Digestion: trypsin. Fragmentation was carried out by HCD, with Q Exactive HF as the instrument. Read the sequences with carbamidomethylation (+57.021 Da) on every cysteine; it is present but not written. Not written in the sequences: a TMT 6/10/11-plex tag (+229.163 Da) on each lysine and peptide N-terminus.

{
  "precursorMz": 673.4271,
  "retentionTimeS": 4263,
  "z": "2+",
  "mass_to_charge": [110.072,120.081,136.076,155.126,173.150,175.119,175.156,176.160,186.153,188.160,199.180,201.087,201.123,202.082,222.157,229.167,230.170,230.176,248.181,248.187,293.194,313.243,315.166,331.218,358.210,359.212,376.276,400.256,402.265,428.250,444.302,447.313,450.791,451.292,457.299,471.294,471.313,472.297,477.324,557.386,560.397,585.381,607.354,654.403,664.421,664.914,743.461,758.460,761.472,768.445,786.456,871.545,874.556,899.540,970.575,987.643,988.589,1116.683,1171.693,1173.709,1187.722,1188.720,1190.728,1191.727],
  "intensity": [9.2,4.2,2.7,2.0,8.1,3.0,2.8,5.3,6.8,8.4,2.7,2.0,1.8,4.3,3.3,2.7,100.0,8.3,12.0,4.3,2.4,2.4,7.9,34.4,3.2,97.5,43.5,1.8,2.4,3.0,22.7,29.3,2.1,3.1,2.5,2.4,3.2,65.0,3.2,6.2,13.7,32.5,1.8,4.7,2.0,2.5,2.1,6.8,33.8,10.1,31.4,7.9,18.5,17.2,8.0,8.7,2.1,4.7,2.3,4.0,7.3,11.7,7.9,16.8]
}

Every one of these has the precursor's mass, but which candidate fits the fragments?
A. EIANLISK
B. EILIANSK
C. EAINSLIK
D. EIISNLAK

Option D.

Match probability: 0.99
Peak assignments:
376.276  y1
447.313  y2
560.397  y3
761.472  y5
874.556  y6
987.643  y7
359.212  b1
472.297  b2
585.381  b3
786.456  b5
899.540  b6
970.575  b7
743.461  y5-H2O
654.403  b4-H2O
768.445  b5-H2O
331.218  a1
444.302  a2
557.386  a3
758.460  a5
871.545  a6
664.421  parent-H2O(2+)
664.914  parent-NH3(2+)
201.123  internal IS
202.082  internal SN
315.166  internal ISN
428.250  internal IISN
230.170  whole tag